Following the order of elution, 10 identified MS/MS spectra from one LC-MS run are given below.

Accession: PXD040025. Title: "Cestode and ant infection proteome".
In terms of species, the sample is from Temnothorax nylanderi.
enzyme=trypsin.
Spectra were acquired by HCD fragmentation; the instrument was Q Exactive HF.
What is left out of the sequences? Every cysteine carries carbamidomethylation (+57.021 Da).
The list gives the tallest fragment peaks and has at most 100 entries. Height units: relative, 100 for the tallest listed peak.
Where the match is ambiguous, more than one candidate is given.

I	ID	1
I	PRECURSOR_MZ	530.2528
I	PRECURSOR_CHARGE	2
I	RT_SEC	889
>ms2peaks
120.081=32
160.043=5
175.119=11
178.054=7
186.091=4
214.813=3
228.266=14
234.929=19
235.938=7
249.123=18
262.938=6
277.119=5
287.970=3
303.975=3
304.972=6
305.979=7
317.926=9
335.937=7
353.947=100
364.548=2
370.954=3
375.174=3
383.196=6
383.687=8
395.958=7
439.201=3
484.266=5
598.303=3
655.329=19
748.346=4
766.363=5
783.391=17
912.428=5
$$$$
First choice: FEQGNTAHR - 99%
Backbone bonds with an ion: 6 of 8
Residues whose order the peaks leave open: T6-H8
Peak annotations:
120.081  Imm-F
175.119  y1
249.123  a2
277.119  b2
383.196  y7-18^2
383.687  y7-17^2
484.266  y4
598.303  y5
655.329  y6
766.363  y7-17
783.391  y7
912.428  y8

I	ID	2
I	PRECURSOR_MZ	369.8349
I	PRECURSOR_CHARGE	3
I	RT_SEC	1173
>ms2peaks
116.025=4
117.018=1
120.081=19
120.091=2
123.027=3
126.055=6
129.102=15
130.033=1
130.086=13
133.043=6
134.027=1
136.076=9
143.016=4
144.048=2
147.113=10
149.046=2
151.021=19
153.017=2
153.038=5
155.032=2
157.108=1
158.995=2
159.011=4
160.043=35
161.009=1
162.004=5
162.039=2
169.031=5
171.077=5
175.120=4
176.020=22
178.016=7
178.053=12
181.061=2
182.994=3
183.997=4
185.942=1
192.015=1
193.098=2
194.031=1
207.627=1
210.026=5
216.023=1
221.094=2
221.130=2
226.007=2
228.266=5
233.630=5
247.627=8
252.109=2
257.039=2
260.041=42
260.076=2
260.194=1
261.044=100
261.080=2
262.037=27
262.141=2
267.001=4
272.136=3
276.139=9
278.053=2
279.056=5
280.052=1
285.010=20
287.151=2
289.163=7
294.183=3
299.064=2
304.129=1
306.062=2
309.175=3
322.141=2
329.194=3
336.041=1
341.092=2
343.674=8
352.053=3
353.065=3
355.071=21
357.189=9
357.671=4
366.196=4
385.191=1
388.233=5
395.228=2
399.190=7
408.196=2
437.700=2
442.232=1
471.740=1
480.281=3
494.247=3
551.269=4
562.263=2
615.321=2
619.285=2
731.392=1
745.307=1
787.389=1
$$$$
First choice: ESCGGHGYLK - 90%
Backbone bonds with an ion: 5 of 9
Residues whose order the peaks leave open: E1-C3, G7-Y8
Peak annotations:
129.102  y1-18
130.086  y1-17
133.043  Imm-C(cam)
136.076  Imm-Y
147.113  y1
260.194  y2
309.175  y5^2
366.196  y7^2
437.700  y8-17^2
480.281  y4
731.392  y7
Probable co-eluting peptide: RAEHGYTFK, 3+, precursor 370.19. Ions: y2 294.183, b3 357.189, y3 395.228, b4 494.247, b5 551.269

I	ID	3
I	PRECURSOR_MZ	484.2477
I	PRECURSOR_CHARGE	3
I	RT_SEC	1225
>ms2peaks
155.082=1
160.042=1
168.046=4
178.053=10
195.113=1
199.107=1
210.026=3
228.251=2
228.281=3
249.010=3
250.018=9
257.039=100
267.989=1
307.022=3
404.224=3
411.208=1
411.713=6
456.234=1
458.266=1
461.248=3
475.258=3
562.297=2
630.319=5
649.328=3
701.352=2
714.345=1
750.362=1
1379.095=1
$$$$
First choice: RTTVGDATSSAAASR - 90%
Backbone bonds with an ion: 7 of 14
Residues whose order the peaks leave open: R1-V4, G5-D6, A12-R15
Peak annotations:
404.224  y4
411.208  y9^2
458.266  b4
475.258  y5
562.297  y6
630.319  b6
649.328  y7
701.352  b7
750.362  y8

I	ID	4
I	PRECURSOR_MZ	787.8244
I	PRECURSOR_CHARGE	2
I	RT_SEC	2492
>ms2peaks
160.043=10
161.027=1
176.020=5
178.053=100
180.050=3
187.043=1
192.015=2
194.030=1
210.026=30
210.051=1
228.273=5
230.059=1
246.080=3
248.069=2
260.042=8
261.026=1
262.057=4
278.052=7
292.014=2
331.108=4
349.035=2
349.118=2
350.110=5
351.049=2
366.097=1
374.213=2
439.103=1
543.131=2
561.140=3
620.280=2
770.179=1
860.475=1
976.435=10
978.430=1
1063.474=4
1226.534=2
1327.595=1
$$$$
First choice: CSTYSPCVSTCPR - 90%
Backbone bonds with an ion: 5 of 12
Residues whose order the peaks leave open: C1-S2, P6-V8, S9-R13
Peak annotations:
230.059  b2-18
248.069  b2
331.108  b3-18
349.118  b3
620.280  y5
976.435  y8
1063.474  y9
1226.534  y10
1327.595  y11

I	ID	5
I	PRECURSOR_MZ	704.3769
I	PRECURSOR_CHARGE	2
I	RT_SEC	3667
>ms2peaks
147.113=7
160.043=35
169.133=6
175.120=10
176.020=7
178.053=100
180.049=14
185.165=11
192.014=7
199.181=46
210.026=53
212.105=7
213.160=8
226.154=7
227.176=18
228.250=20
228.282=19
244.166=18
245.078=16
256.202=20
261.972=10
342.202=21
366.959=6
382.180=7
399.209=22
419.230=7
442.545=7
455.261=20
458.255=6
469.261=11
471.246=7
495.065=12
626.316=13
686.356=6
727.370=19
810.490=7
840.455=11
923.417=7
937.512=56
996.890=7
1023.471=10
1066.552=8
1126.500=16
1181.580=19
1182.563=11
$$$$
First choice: LLDEPLTGNPNPK - 99%
Backbone bonds with an ion: 8 of 12
Residues whose order the peaks leave open: T7-N9, P10-N11
Peak annotations:
147.113  y1
199.181  a2
226.154  y2-18
227.176  b2
244.166  y2
342.202  b3
455.261  y4
469.261  y9^2
471.246  b4
727.370  y7
840.455  y8
937.512  y9
1066.552  y10
1181.580  y11

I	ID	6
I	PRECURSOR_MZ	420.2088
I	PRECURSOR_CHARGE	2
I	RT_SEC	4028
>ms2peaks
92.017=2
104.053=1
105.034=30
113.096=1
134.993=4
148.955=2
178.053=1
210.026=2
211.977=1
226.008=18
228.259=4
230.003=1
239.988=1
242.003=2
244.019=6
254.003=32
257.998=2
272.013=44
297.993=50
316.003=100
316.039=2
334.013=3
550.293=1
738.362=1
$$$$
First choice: TGMDIFR - 90%
Backbone bonds with an ion: 2 of 6
Residues whose order the peaks leave open: G2-M3, D4-R7
Peak annotations:
104.053  Imm-M
550.293  y4
738.362  y6

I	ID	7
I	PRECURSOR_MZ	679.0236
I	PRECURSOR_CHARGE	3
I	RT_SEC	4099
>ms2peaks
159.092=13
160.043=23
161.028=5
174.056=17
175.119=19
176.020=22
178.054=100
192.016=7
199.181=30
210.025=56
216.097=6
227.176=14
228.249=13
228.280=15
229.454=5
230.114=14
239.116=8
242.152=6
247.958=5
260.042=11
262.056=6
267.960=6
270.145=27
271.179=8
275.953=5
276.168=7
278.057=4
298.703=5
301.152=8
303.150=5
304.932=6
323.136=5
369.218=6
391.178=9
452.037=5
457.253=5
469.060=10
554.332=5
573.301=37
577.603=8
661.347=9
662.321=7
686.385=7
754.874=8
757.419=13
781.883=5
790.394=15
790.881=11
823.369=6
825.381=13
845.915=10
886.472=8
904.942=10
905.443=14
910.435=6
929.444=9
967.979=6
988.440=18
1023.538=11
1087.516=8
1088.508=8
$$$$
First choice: LLTQALEENHEALPAETR - 99%
Backbone bonds with an ion: 10 of 17
Residues whose order the peaks leave open: T3-Q4, L6-N9, P14-E16
Peak annotations:
175.119  y1
199.181  a2
227.176  b2
230.114  y4-17^2
276.168  y2
301.152  internal-TQA
573.301  y5
686.385  y6
754.874  y13^2
757.419  y7
781.883  y14-17^2
790.394  y14^2
845.915  y15-17^2
886.472  y8
904.942  y16^2
905.443  y16^2 isotope
1023.538  y9

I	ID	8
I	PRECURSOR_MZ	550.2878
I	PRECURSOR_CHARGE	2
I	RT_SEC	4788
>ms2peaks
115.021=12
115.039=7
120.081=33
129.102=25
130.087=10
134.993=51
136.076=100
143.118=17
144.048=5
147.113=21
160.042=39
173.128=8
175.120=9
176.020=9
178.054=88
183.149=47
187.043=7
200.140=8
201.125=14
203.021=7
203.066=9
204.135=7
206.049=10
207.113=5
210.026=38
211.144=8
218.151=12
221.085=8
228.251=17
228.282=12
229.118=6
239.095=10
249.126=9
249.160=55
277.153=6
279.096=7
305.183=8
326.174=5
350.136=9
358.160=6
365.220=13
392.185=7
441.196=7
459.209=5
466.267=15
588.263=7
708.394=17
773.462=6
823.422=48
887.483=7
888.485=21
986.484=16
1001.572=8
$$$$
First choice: LYDLETFAK - 99%
Backbone bonds with an ion: 7 of 8
Residues whose order the peaks leave open: L4-E5
Peak annotations:
120.081  Imm-F
129.102  y1-18
130.087  y1-17
136.076  Imm-Y
147.113  y1
200.140  y2-18
201.125  y2-17
218.151  y2
249.160  a2
277.153  b2
358.160  internal-DLE
365.220  y3
392.185  b3
459.209  internal-DLET
466.267  y4
708.394  y6
823.422  y7
986.484  y8

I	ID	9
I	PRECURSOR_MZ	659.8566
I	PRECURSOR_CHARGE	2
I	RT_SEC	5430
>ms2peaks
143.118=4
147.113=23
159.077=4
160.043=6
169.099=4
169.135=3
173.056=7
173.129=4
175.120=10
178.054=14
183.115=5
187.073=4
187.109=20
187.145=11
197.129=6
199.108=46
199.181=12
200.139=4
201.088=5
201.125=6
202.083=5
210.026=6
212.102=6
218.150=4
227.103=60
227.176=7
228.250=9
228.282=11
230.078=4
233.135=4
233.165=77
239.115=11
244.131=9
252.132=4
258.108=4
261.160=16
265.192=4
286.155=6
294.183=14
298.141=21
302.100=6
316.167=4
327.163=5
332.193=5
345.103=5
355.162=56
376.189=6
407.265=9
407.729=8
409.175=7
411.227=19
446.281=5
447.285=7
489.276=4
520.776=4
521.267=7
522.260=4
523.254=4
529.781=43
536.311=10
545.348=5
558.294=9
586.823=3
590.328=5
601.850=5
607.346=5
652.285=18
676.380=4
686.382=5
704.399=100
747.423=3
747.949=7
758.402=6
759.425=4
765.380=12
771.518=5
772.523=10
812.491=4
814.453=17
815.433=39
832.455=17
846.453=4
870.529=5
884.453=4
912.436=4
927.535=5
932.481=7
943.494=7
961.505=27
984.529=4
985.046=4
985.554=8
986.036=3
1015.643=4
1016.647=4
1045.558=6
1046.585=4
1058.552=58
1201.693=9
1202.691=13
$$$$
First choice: FLPEQPAELFK - 99%
Backbone bonds with an ion: 9 of 10
Residues whose order the peaks leave open: F1-L2
Peak annotations:
147.113  y1
169.099  internal-PA
199.108  internal-PE-28
201.088  internal-AE
227.103  internal-PE
233.165  a2
258.108  internal-EQ
261.160  b2
294.183  y2
298.141  internal-PAE
355.162  internal-PEQ
407.265  y3
407.729  y7-18^2
411.227  internal-PAEL
520.776  y9-18^2
521.267  y9-17^2
523.254  internal-PEQPA
529.781  y9^2
536.311  y4
558.294  internal-PAELF
590.328  y5-17
607.346  y5
686.382  y6-18
704.399  y6
814.453  y7-18
815.433  y7-17
832.455  y7
884.453  a8
912.436  b8
943.494  y8-18
961.505  y8
1058.552  y9

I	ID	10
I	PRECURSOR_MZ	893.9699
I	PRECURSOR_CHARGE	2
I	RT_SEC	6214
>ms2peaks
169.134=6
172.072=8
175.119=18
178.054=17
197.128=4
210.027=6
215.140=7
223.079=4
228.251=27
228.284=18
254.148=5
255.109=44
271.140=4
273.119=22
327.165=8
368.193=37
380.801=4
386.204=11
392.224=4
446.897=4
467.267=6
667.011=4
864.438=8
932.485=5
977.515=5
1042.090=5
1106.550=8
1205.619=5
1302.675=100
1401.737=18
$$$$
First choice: NGTIVPVEITCSLIDR - 99%
Backbone bonds with an ion: 9 of 15
Residues whose order the peaks leave open: N1-G2, T10-D15
Peak annotations:
169.134  internal-VP-28
172.072  b2
175.119  y1
197.128  internal-VP
215.140  internal-TI
255.109  b3-18
273.119  b3
368.193  b4-18
386.204  b4
467.267  b5-18
864.438  y7
977.515  y8
1106.550  y9
1205.619  y10
1302.675  y11
1401.737  y12